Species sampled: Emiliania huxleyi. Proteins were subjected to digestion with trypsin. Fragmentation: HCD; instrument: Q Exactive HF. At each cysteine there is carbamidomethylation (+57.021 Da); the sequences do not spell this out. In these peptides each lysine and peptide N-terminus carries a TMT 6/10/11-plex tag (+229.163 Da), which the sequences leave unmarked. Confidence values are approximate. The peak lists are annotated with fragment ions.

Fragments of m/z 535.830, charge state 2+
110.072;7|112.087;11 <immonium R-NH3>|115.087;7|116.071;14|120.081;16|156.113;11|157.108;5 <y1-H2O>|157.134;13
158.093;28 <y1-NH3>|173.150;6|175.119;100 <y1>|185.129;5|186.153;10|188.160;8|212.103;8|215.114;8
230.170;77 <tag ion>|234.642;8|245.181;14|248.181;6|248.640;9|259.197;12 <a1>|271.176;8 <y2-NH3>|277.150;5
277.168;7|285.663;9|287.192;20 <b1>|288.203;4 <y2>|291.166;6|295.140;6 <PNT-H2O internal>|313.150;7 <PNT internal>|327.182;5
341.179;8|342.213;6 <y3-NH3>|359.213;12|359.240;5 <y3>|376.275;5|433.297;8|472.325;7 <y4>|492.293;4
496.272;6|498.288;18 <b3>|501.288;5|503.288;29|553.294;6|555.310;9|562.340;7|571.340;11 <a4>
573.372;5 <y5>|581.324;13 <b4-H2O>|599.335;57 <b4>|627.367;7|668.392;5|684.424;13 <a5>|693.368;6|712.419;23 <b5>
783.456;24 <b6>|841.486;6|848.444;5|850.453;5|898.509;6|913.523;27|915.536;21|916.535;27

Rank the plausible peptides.
GPNTIAIR 99%